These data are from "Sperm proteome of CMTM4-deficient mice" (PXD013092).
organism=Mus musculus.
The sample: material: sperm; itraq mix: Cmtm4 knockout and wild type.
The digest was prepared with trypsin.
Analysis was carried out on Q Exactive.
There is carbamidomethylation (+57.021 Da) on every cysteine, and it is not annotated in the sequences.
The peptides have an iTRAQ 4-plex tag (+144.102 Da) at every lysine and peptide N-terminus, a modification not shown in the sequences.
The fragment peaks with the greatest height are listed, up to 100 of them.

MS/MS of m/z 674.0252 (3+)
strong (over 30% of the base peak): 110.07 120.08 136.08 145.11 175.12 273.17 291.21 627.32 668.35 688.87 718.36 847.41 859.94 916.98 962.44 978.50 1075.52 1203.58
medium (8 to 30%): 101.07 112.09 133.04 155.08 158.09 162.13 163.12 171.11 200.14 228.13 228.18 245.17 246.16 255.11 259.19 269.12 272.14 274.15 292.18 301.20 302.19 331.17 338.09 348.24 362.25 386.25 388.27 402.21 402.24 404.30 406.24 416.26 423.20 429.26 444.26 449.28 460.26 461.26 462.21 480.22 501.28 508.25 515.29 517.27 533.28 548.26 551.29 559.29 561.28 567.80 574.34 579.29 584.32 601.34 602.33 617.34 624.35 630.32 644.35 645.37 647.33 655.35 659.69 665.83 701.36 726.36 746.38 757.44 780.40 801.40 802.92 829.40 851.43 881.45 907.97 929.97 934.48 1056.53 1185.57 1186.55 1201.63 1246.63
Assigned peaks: 175.12 -> y1 +R, 402.24 -> y3 +LN, 617.34 -> y5 +TN, 780.40 -> y6 +Y, 881.45 -> y7 +T, 978.50 -> y8 +P, 567.80 -> y9++ +R, 688.87 -> y11++ +IE, 746.38 -> y12++ +D, 802.92 -> y13++ +L, 859.94 -> y14++ +N, 302.19 -> b1 +R(cit), 644.35 -> b4 +NLD, 757.44 -> b5 +I, 158.09 -> y1-NH3, 272.14 -> y2-NH3, 559.29 -> y9-NH3++, 1246.63 -> y10-NH3, 851.43 -> y14-NH3++, 627.32 -> b4-NH3, 801.40 -> b12-NH3++, 668.35 -> prec-NH3+++, 112.09 -> imm R-NH3, 136.08 -> imm Y, 145.11 -> whole tag
Best match: R(cit)NLDIERPTYTNLNR
Posterior probability: 90%
Modified residues: citrullination on R1 | Precursor mass error: -4.0 ppm | Cleavages seen: 12 of 14 | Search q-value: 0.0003 | Order taken from the database: T11-N12, L13-N14